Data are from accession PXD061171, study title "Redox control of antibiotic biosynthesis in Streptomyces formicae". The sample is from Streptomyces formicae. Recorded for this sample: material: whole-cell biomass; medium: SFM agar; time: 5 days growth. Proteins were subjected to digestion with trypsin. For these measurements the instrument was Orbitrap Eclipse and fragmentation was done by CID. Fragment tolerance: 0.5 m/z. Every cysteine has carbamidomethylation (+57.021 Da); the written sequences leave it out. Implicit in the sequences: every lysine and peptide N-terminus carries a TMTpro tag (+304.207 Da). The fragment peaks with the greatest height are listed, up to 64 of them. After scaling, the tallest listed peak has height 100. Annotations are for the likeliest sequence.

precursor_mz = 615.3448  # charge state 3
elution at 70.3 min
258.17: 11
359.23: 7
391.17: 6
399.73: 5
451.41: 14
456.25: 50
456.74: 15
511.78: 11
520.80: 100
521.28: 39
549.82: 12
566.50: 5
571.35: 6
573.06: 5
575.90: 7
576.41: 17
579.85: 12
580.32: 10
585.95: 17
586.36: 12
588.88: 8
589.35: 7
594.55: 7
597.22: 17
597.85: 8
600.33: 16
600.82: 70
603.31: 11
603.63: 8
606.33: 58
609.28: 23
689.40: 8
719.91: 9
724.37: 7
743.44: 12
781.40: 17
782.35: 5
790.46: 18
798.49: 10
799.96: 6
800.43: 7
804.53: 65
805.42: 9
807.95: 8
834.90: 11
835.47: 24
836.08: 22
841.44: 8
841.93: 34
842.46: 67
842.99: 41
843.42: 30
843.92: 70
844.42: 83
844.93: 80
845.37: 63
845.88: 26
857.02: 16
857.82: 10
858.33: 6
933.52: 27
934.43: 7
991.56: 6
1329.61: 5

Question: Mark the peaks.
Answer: y3 = 359.23, y4(2+) = 258.17, y7 = 798.49, y7(2+) = 399.73, y8(2+) = 456.25, y9(2+) = 520.80, y13(2+) = 719.91, b3 = 576.41, b4 = 689.40, b5 = 804.53, b6 = 933.52, b9(2+) = 600.82, b10 = 1329.61, b11(2+) = 743.44, b13(2+) = 835.47, y6-NH3 = 724.37, y7-NH3 = 781.40, y9-H2O(2+) = 511.78, y7-NH3+i = 782.35, b5+i = 805.42, b6+i = 934.43

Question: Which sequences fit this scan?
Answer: TGLLDELGPERPSR
Estimated confidence: 99%

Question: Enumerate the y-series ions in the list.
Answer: y3, y4, y7, y8, y9 and y13.

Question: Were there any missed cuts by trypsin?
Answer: No missed sites.

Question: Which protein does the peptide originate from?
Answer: Xylose-responsive transcription regulator, ROK family (KY5_0556, A0A291Q267), residues 68 to 81.